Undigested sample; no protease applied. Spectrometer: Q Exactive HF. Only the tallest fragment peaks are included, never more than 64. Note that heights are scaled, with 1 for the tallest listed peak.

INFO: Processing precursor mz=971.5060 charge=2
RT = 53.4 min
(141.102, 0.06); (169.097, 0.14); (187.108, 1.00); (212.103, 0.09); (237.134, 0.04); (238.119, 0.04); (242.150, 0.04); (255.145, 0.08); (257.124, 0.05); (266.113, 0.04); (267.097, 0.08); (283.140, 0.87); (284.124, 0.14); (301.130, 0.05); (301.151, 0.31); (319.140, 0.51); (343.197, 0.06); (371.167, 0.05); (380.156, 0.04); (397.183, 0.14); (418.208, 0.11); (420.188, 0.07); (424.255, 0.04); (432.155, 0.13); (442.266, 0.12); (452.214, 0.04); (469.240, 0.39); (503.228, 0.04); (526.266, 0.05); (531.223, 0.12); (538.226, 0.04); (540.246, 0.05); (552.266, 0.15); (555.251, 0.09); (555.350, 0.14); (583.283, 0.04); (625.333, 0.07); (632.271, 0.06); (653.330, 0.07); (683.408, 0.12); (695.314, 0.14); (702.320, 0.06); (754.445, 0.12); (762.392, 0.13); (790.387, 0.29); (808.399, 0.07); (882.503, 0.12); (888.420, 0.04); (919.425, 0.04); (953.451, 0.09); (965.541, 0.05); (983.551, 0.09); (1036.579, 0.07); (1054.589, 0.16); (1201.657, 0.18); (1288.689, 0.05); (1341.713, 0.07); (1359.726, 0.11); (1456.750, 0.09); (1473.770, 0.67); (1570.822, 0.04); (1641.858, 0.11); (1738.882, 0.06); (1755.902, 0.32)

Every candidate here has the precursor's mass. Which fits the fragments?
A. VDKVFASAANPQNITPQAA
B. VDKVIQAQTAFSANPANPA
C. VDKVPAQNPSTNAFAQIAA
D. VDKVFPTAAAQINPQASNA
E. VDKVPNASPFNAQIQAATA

The answer is B. b and y ions with a match: 2 for A, 20 for B, 2 for C, 3 for D and 2 for E.

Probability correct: 0.99
What each peak is: {"169.10": "y2-H2O", "187.11": "y2", "212.10": "internal NP", "242.15": "internal IQ", "283.14": "y3-H2O", "284.12": "y3-NH3", "301.15": "y3", "343.20": "b3", "397.18": "internal NPAN", "420.19": "internal FSAN", "424.26": "b4-H2O", "442.27": "b4", "452.21": "y5-NH3", "469.24": "y5", "555.35": "b5", "583.28": "y6", "683.41": "b6", "754.45": "b7", "882.50": "b8", "888.42": "y9", "965.54": "b9-H2O", "983.55": "b9", "1036.58": "b10-H2O", "1054.59": "b10", "1201.66": "b11", "1288.69": "b12", "1341.71": "b13-H2O", "1359.73": "b13", "1456.75": "b14-NH3", "1473.77": "b14", "1570.82": "b15", "1641.86": "b16", "1738.88": "b17-NH3", "1755.90": "b17"}